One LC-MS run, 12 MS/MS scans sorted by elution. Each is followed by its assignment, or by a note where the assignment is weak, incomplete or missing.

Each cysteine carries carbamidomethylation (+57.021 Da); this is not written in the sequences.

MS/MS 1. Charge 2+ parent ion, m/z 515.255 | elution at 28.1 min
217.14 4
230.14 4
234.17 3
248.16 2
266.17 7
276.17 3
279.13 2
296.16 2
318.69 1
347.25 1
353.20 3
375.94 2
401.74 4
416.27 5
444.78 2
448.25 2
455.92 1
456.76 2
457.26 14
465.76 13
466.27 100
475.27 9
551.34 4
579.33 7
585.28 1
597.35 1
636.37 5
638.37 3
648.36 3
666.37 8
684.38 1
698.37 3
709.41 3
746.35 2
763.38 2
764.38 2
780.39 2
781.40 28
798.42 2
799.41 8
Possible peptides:
- AR(+6.02)LS(+79.97)YSDK(+4.03) [90%]
- AR(+6.02)LSYS(+79.97)DK(+4.03) [10%]
Molecular formula: C34[13C]6H63[2H]4N12O17P
Explained intensity: 64%
Protein's organism: Homo sapiens
Annotated peaks (first sequence): 217.14 = b2-NH3; 234.17 = b2; 248.16 = y2-H2O; 266.17 = y2; 347.25 = b3; 353.20 = y3; 416.27 = b4-H3PO4; 466.27 = prec-H3PO4 2+; 579.33 = b5-H3PO4; 585.28 = y5-H3PO4; 666.37 = b6-H3PO4; 698.37 = y6-H3PO4; 746.35 = b6-H2O; 781.40 = b7-H3PO4

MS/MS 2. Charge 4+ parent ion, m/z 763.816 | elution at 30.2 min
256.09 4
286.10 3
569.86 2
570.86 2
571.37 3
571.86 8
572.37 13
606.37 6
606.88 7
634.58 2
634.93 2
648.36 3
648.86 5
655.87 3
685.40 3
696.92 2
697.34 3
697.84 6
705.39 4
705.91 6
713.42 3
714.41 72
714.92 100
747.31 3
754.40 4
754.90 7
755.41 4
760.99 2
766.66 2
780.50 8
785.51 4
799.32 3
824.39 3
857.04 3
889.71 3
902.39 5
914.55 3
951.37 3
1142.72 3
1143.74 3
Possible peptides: no reliable match

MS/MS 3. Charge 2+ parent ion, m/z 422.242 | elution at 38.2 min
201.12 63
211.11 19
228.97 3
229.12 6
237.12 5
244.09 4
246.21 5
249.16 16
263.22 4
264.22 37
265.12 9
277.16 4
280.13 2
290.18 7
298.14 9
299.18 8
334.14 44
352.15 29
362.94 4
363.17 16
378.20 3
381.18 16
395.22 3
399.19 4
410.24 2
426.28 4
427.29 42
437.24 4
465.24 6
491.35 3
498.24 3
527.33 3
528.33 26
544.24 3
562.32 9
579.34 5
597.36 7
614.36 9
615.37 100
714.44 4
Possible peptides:
- EVSTYIK(+4.03) [99%]
Molecular formula: C38H58[2H]4N8O13
Explained intensity: 81%
Annotated peaks: 201.12 = a2; 211.11 = b2-H2O; 229.12 = b2; 237.12 = TY-CO internal; 246.21 = y2-H2O; 249.16 = YI-CO internal; 264.22 = y2; 265.12 = TY internal; 277.16 = YI internal; 298.14 = b3-H2O; 299.18 = y5-H2O 2+; 334.14 = STY-H2O internal; 352.15 = STY internal; 378.20 = TYI internal; 399.19 = b4-H2O; 427.29 = y3; 465.24 = STYI internal; 528.33 = y4; 597.36 = y5-H2O; 615.37 = y5; 714.44 = y6

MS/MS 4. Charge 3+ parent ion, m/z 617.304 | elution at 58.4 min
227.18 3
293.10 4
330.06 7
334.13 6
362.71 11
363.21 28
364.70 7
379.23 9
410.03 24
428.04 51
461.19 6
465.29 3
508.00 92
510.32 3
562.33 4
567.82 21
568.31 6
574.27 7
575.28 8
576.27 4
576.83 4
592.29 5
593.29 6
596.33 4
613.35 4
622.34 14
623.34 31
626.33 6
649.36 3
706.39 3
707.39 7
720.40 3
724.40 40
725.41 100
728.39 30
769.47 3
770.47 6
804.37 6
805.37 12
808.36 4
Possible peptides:
- LLSR(+6.02)S(+79.97)PETCASPWQK(+4.03) [20%]
- LLSR(+6.02)SPET(+79.97)CASPWQK(+4.03) [15%]
Annotated peaks (first sequence): 227.18 = b2; 562.33 = y4; 649.36 = y5; 720.40 = y6

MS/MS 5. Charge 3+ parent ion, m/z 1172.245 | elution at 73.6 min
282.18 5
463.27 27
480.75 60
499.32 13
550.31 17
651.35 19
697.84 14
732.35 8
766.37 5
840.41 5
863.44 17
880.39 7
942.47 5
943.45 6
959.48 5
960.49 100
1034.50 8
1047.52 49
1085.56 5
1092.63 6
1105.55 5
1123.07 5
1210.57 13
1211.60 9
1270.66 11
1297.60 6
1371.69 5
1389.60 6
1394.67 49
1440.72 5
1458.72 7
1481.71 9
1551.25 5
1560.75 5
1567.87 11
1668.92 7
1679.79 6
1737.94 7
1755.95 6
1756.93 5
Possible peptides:
- LALPPATK(+4.03)PATTSEGGATS(+79.97)PTSPSYSPPDTSPANR(+6.02) [70%]
- LALPPATK(+4.03)PATTSEGGATSPTS(+79.97)PSYSPPDTSPANR(+6.02) [10%]
Annotated peaks (first sequence): 282.18 = ALP internal; 463.27 = y4; 480.75 = y9 2+; 499.32 = PPATK(+4.03) internal; 550.31 = y5; 651.35 = y6; 697.84 = y13 2+; 732.35 = y14-H2O 2+; 766.37 = y7; 840.41 = y16 2+; 863.44 = y8; 942.47 = y9-H2O; 943.45 = y9-NH3; 960.49 = y9; 1047.52 = y10; 1210.57 = y11; 1297.60 = y12; 1394.67 = y13; 1481.71 = y14; 1560.75 = y31 2+; 1567.87 = b17; 1668.92 = b18; 1679.79 = y16; 1737.94 = b19-H3PO4

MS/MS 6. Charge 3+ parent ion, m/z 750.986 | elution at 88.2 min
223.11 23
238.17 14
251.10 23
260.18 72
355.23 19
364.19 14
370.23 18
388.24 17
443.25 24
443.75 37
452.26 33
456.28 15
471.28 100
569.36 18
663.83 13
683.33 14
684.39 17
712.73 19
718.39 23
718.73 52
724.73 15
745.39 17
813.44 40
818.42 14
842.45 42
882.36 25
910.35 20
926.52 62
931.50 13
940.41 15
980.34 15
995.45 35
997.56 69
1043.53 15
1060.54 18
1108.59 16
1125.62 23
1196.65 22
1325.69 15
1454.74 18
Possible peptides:
- QLHLEGAS(+79.97)LELS(+79.97)DDDTESK(+4.03) [70%]
- QLHLEGAS(+79.97)LELSDDDT(+79.97)ESK(+4.03) [15%]
Protein's organism: Homo sapiens
Annotated peaks (first sequence): 238.17 = y2; 818.42 = b8-H3PO4; 882.36 = y8-H3PO4; 931.50 = b9-H3PO4; 980.34 = y8; 995.45 = y9-H3PO4; 1060.54 = b10-H3PO4

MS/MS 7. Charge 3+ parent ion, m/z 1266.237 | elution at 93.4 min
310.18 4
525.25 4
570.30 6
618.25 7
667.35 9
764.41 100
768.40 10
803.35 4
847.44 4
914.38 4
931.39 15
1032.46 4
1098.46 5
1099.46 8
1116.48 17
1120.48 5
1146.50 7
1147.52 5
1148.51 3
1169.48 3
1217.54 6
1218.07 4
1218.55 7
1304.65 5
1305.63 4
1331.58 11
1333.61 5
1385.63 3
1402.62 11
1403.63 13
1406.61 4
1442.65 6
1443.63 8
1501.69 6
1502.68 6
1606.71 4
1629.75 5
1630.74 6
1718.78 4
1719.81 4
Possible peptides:
- GQPGNAYDGAGQPSAAYLSM(+15.99)SQGAVANANST(+79.97)PPPYER(+6.02) [75%]
- GQPGNAYDGAGQPSAAYLSM(+15.99)SQGAVANANS(+79.97)TPPPYER(+6.02) [15%]
Protein's organism: Homo sapiens
Annotated peaks (first sequence): 310.18 = y2; 525.25 = b6; 570.30 = y4; 618.25 = PGNAYD internal; 667.35 = y5; 764.41 = y6; 847.44 = y7-H3PO4; 914.38 = b10-NH3; 931.39 = b10; 1032.46 = y8; 1098.46 = b12-H2O; 1099.46 = b12-NH3; 1116.48 = b12; 1146.50 = y9; 1217.54 = y10; 1304.65 = y12-H3PO4; 1331.58 = y11; 1402.62 = y12; 1403.63 = y12 13C; 1442.65 = b16; 1501.69 = y13; 1502.68 = y13 13C; 1629.75 = y15; 1630.74 = y15 13C; 1718.78 = b18

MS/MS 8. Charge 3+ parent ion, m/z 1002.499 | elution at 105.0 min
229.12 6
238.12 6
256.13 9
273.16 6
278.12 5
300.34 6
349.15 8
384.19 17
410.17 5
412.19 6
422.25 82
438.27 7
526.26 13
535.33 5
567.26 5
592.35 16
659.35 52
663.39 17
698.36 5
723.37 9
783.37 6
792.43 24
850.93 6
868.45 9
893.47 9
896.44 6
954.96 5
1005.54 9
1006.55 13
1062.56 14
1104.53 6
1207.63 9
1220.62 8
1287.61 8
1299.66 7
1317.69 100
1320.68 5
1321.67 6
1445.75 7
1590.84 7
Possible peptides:
- VEGGS(+79.97)PTLGLLGGSPSAQPGTGNVEAGIPSGR(+6.02) [80%]
- VEGGSPT(+79.97)LGLLGGSPSAQPGTGNVEAGIPSGR(+6.02) [5%]
Protein's organism: Homo sapiens
Annotated peaks (first sequence): 229.12 = b2; 238.12 = PSA-H2O internal; 256.13 = PSA internal; 384.19 = PSAQ internal; 412.19 = b5-H3PO4; 422.25 = y4; 526.26 = PGTGNV internal; 535.33 = y5; 592.35 = y6; 659.35 = y14 2+; 663.39 = y7; 723.37 = y15 2+; 792.43 = y8; 850.93 = y18 2+; 893.47 = b10-H3PO4; 1005.54 = y10; 1006.55 = b11-H3PO4; 1062.56 = y11; 1104.53 = b11; 1207.63 = b14-H3PO4; 1220.62 = y13; 1287.61 = b14-H2O; 1299.66 = y14-H2O; 1317.69 = y14; 1445.75 = y15; 1590.84 = b18-H3PO4

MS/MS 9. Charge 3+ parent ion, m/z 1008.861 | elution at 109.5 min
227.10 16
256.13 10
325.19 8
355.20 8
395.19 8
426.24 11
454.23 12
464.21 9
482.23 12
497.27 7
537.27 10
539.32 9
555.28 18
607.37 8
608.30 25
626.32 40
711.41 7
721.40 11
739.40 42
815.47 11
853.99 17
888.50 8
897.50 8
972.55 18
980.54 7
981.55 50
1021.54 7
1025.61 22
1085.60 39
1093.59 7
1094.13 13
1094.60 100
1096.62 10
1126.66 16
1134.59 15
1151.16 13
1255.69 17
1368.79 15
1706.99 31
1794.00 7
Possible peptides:
- AAES(+79.97)LTAIPEPASPQLLETPIHASQIQK(+4.03) [55%]
- AAESLTAIPEPAS(+79.97)PQLLETPIHASQIQK(+4.03) [25%]
- AAESLT(+79.97)AIPEPASPQLLETPIHASQIQK(+4.03) [10%]
Protein's organism: Homo sapiens
Annotated peaks (first sequence): 227.10 = PE internal; 256.13 = PAS internal; 395.19 = PEPA internal; 454.23 = b5-H3PO4; 482.23 = PEPAS internal; 555.28 = b6-H3PO4; 607.37 = y5; 626.32 = b7-H3PO4; 739.40 = b8-H3PO4; 815.47 = y7; 853.99 = y15 2+; 888.50 = y16-H2O 2+; 897.50 = y16 2+; 972.55 = y18-H2O 2+; 981.55 = y18 2+; 1025.61 = y9; 1085.60 = y20-H2O 2+; 1094.60 = y20 2+; 1126.66 = y10; 1151.16 = y21 2+; 1255.69 = y11; 1368.79 = y12; 1706.99 = y15; 1794.00 = y16

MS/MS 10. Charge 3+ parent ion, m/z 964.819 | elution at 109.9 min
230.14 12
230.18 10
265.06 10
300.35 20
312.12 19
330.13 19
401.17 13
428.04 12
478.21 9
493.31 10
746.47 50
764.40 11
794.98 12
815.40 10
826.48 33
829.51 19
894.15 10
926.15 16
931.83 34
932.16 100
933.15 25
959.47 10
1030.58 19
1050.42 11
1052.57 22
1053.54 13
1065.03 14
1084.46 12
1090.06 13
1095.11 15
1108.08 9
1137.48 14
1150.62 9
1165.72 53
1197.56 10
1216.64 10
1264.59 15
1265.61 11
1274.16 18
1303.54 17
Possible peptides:
- DK(+4.03)DDQEWESPS(+79.97)PPK(+4.03)PTVFISGVIAR(+6.02) [90%]
Molecular formula: C119[13C]6H185[2H]8N32O44P
Explained intensity: 52%
Protein's organism: Homo sapiens
Annotated peaks: 230.14 = b2-H2O; 230.18 = PK(+4.03) internal; 265.06 = PS(+79.97) internal; 478.21 = b4; 746.47 = y14 2+; 815.40 = b14-H3PO4 2+; 829.51 = y16-H3PO4 2+; 932.16 = prec-H3PO4 3+; 1030.58 = y19-H3PO4 2+; 1050.42 = b8; 1095.11 = y20-H3PO4 2+; 1137.48 = b9; 1165.72 = y11; 1216.64 = y22-H3PO4 2+; 1264.59 = b22 2+; 1274.16 = y23-H3PO4 2+; 1303.54 = b11-H3PO4

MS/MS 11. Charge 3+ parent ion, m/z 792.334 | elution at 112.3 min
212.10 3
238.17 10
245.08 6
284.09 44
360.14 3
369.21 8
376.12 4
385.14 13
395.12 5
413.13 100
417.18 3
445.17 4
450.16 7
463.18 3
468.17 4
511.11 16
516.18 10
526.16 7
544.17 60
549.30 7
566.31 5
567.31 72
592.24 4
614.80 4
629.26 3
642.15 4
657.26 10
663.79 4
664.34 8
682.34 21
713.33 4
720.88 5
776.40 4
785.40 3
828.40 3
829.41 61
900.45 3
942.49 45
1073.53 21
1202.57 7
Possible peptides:
- ESYTEEIVS(+79.97)EAESHVS(+79.97)GISR(+6.02) [10%]
- ESYTEEIVSEAESHVS(+79.97)GIS(+79.97)R(+6.02) [10%]
- ESYTEEIVSEAES(+79.97)HVS(+79.97)GISR(+6.02) [5%]
- ESYTEEIVS(+79.97)EAESHVSGIS(+79.97)R(+6.02) [5%]
Annotated peaks (first sequence): 463.18 = b4-H2O; 663.79 = y12-H3PO4 2+; 713.33 = y13-H3PO4 2+

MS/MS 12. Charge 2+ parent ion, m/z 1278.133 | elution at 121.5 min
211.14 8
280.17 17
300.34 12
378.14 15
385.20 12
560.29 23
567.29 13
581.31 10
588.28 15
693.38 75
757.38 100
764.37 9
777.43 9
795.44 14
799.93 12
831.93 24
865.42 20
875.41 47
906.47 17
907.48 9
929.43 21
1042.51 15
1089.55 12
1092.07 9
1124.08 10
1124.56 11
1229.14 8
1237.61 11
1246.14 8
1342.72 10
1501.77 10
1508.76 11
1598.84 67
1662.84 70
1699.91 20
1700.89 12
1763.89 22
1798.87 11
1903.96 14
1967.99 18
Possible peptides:
- IPS(+79.97)PIGFTPGPQQLLGDPFQGM(+15.99)R(+6.02) [90%]
Molecular formula: C106[13C]6H174N29O35PS
Explained intensity: 79%
Protein's organism: Homo sapiens
Annotated peaks: 211.14 = b2; 280.17 = b3-H3PO4; 378.14 = b3; 385.20 = y3; 560.29 = a5; 588.28 = b5; 693.38 = y6-CH4SO; 757.38 = y6; 795.44 = b8-H3PO4; 831.93 = y15 2+; 865.42 = y8-CH4SO; 875.41 = b8-H2O; 929.43 = y8; 1042.51 = y9; 1089.55 = y20 2+; 1124.08 = y21-H3PO4 2+; 1229.14 = prec-H3PO4 2+; 1246.14 = prec-CH4SO 2+; 1508.76 = y13; 1598.84 = y15-CH4SO; 1662.84 = y15; 1700.89 = b17-H3PO4; 1763.89 = y16; 1798.87 = b17; 1967.99 = y18

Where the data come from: The sample material stems from Homo sapiens. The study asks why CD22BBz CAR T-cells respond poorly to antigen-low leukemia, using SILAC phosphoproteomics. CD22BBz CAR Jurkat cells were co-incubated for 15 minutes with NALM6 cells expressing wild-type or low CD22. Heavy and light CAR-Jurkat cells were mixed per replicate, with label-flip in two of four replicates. Recorded for this sample: strain: Jurkat (CD22BBz CAR clone) co-incubated with NALM6; material: cells; time: 15 min co-incubation; extract: phosphopeptides (TiO2 and Fe-NTA enrichment); fraction: high pH fraction 11. The peptides result from digestion with trypsin. Instrument: Q Exactive HF-X, HCD.